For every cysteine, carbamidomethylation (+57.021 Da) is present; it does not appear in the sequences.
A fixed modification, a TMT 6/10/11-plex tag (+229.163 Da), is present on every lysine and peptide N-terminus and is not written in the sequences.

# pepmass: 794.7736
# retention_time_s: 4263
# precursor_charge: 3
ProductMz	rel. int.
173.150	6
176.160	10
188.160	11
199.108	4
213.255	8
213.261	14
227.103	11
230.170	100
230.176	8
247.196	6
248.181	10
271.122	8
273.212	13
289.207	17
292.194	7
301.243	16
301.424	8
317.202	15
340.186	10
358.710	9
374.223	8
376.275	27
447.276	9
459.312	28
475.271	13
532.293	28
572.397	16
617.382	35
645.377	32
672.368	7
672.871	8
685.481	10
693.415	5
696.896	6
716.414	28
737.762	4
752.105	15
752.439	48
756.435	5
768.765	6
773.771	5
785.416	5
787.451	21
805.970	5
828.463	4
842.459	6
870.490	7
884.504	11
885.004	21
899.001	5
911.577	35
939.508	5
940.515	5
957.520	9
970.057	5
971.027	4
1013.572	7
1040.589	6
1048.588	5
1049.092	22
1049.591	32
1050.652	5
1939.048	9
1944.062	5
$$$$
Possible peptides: {"SGTGIAAMSVM[Oxidation]RPELIM[Oxidation]K": 0.45, "SGTGIAAM[Oxidation]SVMRPELIM[Oxidation]K": 0.35, "SGTGIAAM[Oxidation]SVM[Oxidation]RPELIMK": 0.10}
Protein's organism: Mus musculus
Neutral mass: 2381.299 Da
Labelled peaks (best match):
cleaved tag 230.17
a1 289.21
b1 317.20
internal PEL 340.19
b2 374.22
y1 376.28
a3 447.28
y2-CH4SO 459.31
b3 475.27
b4 532.29
y3-CH4SO 572.40
a5 617.38
b5 645.38
y4-CH4SO 685.48
b6 716.41
b7 787.45
y6-CH4SO 911.58

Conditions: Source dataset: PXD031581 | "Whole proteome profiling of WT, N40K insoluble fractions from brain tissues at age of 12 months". The sample is from Mus musculus. Conditions of this sample: run type: fraction series; material: hippocampus; time: 12 months of age; extract: RIPA-insoluble fraction (8 M urea, 2% SDS); tmt mix: wild type and N40K transgenic; fraction: 28. enzyme=trypsin. Tandem mass spectra were obtained on Q Exactive HF by means of HCD fragmentation.